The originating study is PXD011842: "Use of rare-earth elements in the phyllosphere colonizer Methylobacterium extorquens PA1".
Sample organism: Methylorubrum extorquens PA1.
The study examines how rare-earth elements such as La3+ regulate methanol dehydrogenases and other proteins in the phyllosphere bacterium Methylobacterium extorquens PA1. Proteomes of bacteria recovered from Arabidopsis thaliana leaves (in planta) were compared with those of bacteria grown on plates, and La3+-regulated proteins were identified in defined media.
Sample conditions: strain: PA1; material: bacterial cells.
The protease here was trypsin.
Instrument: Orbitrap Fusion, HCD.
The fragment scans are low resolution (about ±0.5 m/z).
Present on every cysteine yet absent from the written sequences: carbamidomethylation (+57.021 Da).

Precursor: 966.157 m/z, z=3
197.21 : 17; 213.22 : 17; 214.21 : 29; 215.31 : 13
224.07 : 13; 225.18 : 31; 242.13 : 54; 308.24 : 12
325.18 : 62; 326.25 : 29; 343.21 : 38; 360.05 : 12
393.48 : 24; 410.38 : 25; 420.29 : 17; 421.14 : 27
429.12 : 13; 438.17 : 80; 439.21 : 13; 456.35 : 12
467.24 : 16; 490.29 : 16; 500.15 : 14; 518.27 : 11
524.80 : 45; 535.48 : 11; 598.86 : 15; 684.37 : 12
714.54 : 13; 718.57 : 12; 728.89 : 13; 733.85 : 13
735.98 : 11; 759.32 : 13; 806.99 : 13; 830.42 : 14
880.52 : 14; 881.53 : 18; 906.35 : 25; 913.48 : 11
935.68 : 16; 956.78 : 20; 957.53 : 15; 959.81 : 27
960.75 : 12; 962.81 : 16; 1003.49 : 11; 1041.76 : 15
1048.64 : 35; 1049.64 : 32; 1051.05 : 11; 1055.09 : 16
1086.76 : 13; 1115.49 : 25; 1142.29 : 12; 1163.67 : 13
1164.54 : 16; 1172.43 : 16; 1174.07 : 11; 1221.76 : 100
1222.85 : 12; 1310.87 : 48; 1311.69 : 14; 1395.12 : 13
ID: QLTIPDFSALQATSLFDPAYLHYER
Confidence: near certain, 99%
Next best: -
Calculated monoisotopic mass: 2895.4443 Da | Explained intensity: 37% | Backbone bonds with an ion: 12 of 24 | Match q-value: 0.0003 | Protein match: Crp/Fnr family transcriptional regulator (BK022_05920, A0A1S1P8P8) | Order taken from the database: Q1-L2, P5-D6, S8-A9, Q11-L15, P18-A19, Y20-H22, Y23-R25
Labelled peaks: y3 (467.24), y6 (880.52), y8 (1048.64), y8++ (524.80), y9 (1163.67), y10 (1310.87), y15++ (906.35), y16++ (962.81), y18++ (1041.76), y19++ (1115.49), b2 (242.13), b3 (343.21), b4 (456.35), b10 (1086.76), b2-NH3 (225.18), b3-H2O (325.18), a2 (214.21), y10 13C (1311.69)